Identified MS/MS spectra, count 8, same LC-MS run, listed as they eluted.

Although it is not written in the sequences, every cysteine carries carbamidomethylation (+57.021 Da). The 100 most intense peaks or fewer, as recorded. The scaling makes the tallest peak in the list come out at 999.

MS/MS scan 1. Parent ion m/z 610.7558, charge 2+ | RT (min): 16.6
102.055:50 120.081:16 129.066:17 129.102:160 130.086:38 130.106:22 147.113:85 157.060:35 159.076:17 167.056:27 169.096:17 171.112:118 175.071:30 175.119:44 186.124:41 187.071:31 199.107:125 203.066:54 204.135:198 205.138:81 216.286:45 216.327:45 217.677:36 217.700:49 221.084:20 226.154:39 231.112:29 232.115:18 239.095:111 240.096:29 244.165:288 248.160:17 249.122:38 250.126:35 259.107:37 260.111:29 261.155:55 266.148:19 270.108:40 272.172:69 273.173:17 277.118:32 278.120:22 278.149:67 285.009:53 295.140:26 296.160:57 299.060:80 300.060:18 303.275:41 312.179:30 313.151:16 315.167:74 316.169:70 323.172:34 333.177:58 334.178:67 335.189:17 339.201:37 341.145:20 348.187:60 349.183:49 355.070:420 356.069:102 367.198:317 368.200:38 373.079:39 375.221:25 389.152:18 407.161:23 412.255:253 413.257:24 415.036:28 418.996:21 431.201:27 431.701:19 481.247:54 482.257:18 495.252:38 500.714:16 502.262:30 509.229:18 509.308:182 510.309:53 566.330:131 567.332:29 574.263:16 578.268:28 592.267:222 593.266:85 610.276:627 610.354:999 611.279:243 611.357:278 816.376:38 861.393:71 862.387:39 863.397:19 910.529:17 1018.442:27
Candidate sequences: {"SDSDGEQTEPR": 0.90}
Formula: C46H73N15O24; Calculated mass: 1219.4953 Da; Precursor mass error: +1.4 ppm; Matched intensity: 5%
Annotation:
* 175.119 = y1+
* 272.172 = y2+
* 502.262 = y4+
* 816.376 = y7+
* 1018.442 = y9+
* 203.066 = b2+
* 500.714 = y9-H2O++
* 175.071 = a2+
* 102.055 = immonium E
* 273.173 = y2+ isotope

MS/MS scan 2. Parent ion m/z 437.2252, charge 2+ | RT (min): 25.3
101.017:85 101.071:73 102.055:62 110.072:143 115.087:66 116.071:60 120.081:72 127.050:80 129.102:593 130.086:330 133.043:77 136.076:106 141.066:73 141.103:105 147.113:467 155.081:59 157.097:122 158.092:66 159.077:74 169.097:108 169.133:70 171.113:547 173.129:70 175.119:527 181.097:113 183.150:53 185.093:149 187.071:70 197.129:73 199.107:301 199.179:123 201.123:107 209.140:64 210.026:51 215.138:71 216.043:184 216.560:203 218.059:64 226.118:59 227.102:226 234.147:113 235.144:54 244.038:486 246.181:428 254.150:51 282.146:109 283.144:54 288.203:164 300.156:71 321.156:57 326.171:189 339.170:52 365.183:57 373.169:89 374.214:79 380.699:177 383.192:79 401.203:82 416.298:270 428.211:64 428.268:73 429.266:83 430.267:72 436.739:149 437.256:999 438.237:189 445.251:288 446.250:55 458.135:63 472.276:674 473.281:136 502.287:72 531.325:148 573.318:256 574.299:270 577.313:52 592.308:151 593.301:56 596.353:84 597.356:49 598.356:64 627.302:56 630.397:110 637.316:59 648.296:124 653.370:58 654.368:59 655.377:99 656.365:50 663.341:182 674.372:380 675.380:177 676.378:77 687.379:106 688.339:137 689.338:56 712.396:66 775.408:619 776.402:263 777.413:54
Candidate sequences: {"ADLEAAQR": 0.90}
Formula: C35H60N12O14; Calculated mass: 872.4352 Da; Precursor mass error: +0.7 ppm; Matched intensity: 12%
Annotation:
* 175.119 = y1+
* 374.214 = y3+
* 445.251 = y4+
* 574.299 = y5+
* 687.379 = y6+
* 187.071 = b2+
* 300.156 = b3+
* 158.092 = y1-NH3+
* 282.146 = b3-H2O+
* 159.077 = a2+
* 101.071 = immonium Q
* 102.055 = immonium E

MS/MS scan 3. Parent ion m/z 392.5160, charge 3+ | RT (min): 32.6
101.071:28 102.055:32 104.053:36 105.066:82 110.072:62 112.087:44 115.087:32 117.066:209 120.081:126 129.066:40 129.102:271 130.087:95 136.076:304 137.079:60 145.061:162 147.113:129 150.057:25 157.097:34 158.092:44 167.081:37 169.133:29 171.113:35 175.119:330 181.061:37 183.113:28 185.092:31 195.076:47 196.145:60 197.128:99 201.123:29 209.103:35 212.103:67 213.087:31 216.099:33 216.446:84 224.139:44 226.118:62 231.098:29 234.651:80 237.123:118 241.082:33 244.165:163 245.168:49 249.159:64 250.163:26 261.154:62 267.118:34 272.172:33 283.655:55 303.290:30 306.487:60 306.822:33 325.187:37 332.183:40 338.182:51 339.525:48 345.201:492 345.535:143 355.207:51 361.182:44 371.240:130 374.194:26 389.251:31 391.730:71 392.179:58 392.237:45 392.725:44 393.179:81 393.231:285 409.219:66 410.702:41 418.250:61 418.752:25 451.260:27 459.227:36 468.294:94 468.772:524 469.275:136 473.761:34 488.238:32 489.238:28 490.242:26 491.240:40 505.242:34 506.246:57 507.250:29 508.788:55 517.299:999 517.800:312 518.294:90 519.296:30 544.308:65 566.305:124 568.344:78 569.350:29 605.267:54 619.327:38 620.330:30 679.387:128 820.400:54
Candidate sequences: {"EEPSKDWER": 0.90}
Formula: C50H74N14O19; Calculated mass: 1174.5255 Da; Precursor mass error: +0.6 ppm; Matched intensity: 9%
Annotation:
* 175.119 = y1+
* 605.267 = y4+
* 820.400 = y6+
* 410.702 = y6++
* 459.227 = y7++
* 306.487 = y7+++
* 158.092 = y1-NH3+
* 241.082 = b2-H2O+
* 102.055 = a1+
* 231.098 = a2+
* 112.087 = immonium R-NH3
* 306.822 = y7+++ isotope

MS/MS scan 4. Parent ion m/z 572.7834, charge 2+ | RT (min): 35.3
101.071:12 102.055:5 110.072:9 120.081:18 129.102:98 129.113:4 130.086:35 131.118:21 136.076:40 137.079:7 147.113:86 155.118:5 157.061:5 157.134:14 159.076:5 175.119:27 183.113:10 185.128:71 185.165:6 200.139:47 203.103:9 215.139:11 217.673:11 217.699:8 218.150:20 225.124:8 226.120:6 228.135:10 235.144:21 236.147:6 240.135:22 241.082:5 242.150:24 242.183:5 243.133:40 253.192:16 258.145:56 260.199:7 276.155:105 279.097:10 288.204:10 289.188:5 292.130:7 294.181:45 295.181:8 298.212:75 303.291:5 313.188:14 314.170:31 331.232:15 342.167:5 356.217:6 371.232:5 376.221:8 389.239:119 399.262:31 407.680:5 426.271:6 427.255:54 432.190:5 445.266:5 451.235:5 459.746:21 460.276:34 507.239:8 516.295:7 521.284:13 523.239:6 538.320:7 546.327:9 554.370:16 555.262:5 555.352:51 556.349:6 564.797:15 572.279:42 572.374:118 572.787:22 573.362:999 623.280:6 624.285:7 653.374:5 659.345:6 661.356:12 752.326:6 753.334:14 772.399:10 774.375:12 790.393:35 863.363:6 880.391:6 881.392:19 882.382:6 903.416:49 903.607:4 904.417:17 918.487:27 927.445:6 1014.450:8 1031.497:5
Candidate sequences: {"LQEDNQELR": 0.90}
Formula: C46H77N15O19; Calculated mass: 1143.5520 Da; Precursor mass error: +0.2 ppm; Matched intensity: 7%
Annotation:
* 175.119 = y1+
* 288.204 = y2+
* 659.345 = y5+
* 774.375 = y6+
* 903.416 = y7+
* 242.150 = b2+
* 1014.450 = y8-NH3+
* 507.239 = y8-H2O++
* 225.124 = b2-NH3+
* 572.787 = precursor++
* 101.071 = immonium Q
* 102.055 = immonium E
* 129.113 = immonium R
* 904.417 = y7+ isotope
Likely interfering peptide: NLKEDGISAAK (2+), giving y1+ 147.113, y2+ 218.150, b2+ 228.135, y3+ 289.188, y4+ 376.221, y6+ 546.327, y7+ 661.356, y8+ 790.393, y9+ 918.487

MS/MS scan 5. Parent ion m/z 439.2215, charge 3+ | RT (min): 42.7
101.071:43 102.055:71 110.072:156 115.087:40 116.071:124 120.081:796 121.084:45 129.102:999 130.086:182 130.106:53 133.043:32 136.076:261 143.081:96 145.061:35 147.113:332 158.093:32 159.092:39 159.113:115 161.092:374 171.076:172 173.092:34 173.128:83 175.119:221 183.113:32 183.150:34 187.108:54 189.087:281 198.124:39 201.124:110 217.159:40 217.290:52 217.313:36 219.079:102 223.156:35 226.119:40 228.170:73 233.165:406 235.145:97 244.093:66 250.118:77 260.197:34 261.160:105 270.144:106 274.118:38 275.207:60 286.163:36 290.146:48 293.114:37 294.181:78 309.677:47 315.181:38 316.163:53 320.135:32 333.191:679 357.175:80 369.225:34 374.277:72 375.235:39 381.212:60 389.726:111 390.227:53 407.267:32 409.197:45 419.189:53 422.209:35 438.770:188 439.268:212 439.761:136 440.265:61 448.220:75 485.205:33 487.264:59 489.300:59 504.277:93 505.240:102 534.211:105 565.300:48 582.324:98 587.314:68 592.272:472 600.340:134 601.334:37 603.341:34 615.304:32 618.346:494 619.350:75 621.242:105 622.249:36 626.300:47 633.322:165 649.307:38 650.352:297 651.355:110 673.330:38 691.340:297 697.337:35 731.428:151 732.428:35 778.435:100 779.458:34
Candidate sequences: {"KPLENLSDEDR": 0.90}
Formula: C54H90N16O22; Calculated mass: 1314.6416 Da; Precursor mass error: +0.8 ppm; Matched intensity: 8%
Annotation:
* 175.119 = y1+
* 290.146 = y2+
* 419.189 = y3+
* 534.211 = y4+
* 621.242 = y5+
* 582.324 = b5+
* 158.093 = y1-NH3+
* 565.300 = b5-NH3+
* 505.240 = b9-NH3++
* 102.055 = immonium E
* 622.249 = y5+ isotope

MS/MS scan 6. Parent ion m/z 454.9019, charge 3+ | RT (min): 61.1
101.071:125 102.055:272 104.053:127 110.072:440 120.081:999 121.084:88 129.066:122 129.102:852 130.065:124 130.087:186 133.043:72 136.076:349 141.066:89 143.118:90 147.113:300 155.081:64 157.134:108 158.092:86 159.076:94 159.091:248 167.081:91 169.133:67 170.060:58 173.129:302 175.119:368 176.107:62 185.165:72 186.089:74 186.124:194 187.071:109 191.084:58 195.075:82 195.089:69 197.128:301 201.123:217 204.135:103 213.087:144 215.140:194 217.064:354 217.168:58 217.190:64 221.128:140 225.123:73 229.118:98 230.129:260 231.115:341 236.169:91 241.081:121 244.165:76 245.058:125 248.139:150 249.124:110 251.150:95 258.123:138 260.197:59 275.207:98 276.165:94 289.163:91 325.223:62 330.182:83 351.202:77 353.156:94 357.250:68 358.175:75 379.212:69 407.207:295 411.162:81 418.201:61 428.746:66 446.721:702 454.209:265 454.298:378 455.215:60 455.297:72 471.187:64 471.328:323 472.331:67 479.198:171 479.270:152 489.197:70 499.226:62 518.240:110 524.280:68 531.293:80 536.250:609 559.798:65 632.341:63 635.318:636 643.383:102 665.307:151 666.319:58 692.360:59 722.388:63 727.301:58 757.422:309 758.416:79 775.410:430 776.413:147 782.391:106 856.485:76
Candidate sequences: {"EEFTVNGDPVKK": 0.99}
Formula: C60H95N15O21; Calculated mass: 1361.6827 Da; Precursor mass error: +0.9 ppm; Matched intensity: 26%
Annotation:
* 147.113 = y1+
* 275.207 = y2+
* 471.328 = y4+
* 236.169 = y4++
* 643.383 = y6+
* 757.422 = y7+
* 379.212 = y7++
* 856.485 = y8+
* 428.746 = y8++
* 479.270 = y9++
* 129.102 = y1-H2O+
* 130.087 = y1-NH3+
* 357.250 = y3-NH3+
* 241.081 = b2-H2O+
* 489.197 = b4-H2O+
* 102.055 = a1+
* 325.223 = internal PVK
* 120.081 = immonium F
* 121.084 = immonium F isotope
* 472.331 = y4+ isotope

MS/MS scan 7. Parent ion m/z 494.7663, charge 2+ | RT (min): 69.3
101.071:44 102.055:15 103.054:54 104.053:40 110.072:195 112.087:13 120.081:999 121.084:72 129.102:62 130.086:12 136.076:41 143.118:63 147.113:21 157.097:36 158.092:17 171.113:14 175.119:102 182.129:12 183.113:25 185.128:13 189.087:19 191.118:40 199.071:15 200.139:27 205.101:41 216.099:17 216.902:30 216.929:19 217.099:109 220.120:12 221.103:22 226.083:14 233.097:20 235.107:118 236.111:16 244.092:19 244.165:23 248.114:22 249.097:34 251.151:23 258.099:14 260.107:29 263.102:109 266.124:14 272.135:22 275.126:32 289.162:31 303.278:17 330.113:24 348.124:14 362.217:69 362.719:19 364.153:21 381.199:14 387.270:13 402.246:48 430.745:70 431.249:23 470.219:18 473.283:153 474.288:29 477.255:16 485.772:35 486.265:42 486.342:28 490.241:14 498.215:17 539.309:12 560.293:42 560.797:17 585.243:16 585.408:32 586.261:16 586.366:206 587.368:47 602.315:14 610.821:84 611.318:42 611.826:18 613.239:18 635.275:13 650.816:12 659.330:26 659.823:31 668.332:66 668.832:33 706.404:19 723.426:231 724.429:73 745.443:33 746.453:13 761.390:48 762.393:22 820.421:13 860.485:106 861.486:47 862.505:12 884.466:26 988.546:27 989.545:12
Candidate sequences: {"NECVVVIR": 0.90}
Formula: C41H73N13O13S; Calculated mass: 987.5172 Da; Precursor mass error: +0.9 ppm; Matched intensity: 7%
Annotation:
* 175.119 = y1+
* 387.270 = y3+
* 486.342 = y4+
* 585.408 = y5+
* 745.443 = y6+
* 244.092 = b2+
* 158.092 = y1-NH3+
* 226.083 = b2-H2O+
* 585.243 = b5-NH3+
* 216.099 = a2+
* 102.055 = immonium E
* 112.087 = immonium R-NH3
* 746.453 = y6+ isotope

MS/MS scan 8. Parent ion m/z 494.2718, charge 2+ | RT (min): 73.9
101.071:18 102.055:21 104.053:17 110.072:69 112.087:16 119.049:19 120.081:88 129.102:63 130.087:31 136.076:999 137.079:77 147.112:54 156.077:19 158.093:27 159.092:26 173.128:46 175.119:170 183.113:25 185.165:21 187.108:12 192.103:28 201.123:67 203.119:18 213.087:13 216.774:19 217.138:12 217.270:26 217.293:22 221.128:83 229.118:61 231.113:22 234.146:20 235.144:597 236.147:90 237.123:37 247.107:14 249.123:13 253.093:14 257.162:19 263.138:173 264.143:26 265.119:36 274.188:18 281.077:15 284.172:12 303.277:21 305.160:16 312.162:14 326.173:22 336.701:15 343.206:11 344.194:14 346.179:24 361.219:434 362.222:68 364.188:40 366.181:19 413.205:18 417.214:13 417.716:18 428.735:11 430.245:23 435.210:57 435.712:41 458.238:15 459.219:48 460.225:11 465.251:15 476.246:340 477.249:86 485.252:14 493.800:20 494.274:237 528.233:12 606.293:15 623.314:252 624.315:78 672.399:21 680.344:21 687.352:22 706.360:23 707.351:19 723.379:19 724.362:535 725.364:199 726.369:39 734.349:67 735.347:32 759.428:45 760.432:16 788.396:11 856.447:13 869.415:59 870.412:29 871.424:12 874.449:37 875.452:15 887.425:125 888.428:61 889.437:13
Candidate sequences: {"IDSPDLISK": 0.90}
Formula: C43H74N10O16; Calculated mass: 986.5284 Da; Precursor mass error: +0.6 ppm; Matched intensity: 16%
Annotation:
* 147.112 = y1+
* 234.146 = y2+
* 672.399 = y6+
* 336.701 = y6++
* 759.428 = y7+
* 874.449 = y8+
* 229.118 = b2+
* 413.205 = b4+
* 528.233 = b5+
* 129.102 = y1-H2O+
* 130.087 = y1-NH3+
* 856.447 = y8-H2O+
* 623.314 = b6-H2O+
* 201.123 = a2+
* 494.274 = precursor++
* 624.315 = b6-H2O+ isotope
* 760.432 = y7+ isotope
* 875.452 = y8+ isotope

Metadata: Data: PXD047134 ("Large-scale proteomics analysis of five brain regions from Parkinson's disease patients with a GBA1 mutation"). Taxon: Homo sapiens. Enzyme: trypsin. Acquired on Q Exactive HF with HCD.